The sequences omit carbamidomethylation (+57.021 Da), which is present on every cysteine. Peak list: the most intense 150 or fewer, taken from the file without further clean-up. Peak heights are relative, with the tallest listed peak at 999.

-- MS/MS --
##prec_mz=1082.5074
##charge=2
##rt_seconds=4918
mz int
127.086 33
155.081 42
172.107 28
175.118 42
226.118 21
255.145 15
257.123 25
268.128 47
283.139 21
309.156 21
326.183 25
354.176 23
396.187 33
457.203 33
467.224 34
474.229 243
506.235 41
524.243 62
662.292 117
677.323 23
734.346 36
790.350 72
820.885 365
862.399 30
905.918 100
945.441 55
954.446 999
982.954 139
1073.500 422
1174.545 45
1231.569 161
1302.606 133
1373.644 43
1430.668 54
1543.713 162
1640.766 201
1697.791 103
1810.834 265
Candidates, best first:
- GAAGPP(+15.99)GPP(+15.99)GAAGTP(+15.99)GLQGMP(+15.99)GER - 0.75
- something else - 0.25
Fragment matches: y1 at 175.12 | y4 at 474.23 | y6 at 662.29 | y7 at 790.35 | y10 at 1073.50 | y11 at 1174.55 | y12 at 1231.57 | y13 at 1302.61 | y14 at 1373.64 | y15 at 1430.67 | y16 at 1543.71 | y17 at 1640.77 | y17++ at 820.89 | y18 at 1697.79 | y19 at 1810.83 | y19++ at 905.92 | y20++ at 954.45 | y21++ at 982.95 | b4 at 257.12 | b5 at 354.18 | b6 at 467.22 | b7 at 524.24 | b9 at 734.35 | b11 at 862.40 | y4-NH3 at 457.20 | y20-H2O++ at 945.44 | b7-H2O at 506.24 | a3 at 172.11 | a5 at 326.18 | int. GP-CO at 127.09 | int. GP at 155.08 | int. AGP at 226.12 | int. GPP(+15.99) at 268.13

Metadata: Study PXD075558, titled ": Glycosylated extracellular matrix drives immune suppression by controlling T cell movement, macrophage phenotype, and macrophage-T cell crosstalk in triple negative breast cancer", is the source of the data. Sample origin: Homo sapiens. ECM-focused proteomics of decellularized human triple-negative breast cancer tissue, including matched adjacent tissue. Peptides were generated by digestion with trypsin. Acquisition was done on Q Exactive.